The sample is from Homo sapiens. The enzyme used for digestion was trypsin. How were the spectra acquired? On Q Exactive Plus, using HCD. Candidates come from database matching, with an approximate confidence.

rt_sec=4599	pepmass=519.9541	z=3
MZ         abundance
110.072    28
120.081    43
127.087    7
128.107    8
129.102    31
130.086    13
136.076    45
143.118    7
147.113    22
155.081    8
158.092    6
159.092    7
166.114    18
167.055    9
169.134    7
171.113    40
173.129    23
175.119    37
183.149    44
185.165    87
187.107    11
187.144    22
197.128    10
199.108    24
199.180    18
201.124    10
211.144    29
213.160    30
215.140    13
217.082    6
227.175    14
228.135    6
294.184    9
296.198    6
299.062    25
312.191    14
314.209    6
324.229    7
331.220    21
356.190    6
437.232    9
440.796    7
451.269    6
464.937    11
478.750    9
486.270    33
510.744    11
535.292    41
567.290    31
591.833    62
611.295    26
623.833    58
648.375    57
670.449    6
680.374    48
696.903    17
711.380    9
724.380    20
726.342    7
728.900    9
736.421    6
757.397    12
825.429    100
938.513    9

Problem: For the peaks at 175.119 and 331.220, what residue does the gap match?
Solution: Gap 156.101: arginine (R), residue mass 156.101.

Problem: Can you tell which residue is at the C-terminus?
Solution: R, that is, arginine.

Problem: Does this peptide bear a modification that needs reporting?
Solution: Yes, it is modified: oxidation on M6.

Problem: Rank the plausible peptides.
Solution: TPLLLM(+15.99)LGQEDRR
Probability: 0.99
Runners-up: nothing close

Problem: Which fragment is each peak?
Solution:
158.092: y1-NH3+
166.114: y2++
171.113: a2+
175.119: y1+
199.108: b2+
294.184: b3-H2O+
312.191: b3+
324.229: internal-PLL
331.220: y2+
437.232: y7++
478.750: y8-CH4SO++
486.270: y12+++
510.744: y8++
535.292: y9-CH4SO++
567.290: y9++
591.833: y10-CH4SO++
623.833: y10++
648.375: y11-CH4SO++
680.374: y11++
696.903: y12-CH4SO++
728.900: y12++